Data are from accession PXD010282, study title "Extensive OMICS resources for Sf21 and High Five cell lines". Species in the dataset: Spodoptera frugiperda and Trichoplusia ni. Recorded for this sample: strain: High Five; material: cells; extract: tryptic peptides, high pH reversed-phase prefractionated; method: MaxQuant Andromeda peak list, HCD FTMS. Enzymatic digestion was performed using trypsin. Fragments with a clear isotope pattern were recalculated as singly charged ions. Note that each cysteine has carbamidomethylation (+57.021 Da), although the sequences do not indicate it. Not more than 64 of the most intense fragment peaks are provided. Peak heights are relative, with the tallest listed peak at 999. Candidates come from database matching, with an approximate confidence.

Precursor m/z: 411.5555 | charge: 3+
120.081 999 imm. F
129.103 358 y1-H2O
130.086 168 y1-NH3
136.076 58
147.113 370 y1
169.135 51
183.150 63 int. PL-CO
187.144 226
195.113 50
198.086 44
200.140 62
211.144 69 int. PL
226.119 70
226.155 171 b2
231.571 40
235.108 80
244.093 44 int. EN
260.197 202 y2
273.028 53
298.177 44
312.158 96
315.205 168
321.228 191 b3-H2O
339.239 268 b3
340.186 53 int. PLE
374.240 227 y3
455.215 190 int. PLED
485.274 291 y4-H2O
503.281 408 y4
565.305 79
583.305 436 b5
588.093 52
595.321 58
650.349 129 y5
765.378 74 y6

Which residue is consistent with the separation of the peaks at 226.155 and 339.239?
The step is 113.084; leucine or isoleucine (L/I) has residue mass 113.084 and matches it.

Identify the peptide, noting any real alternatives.
KPLEDFENLK (confident)

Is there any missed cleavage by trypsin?
No site was missed.

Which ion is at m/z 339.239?
m/z 339.239 represents b3, namely the first 3 residues (KPL), charge 1+.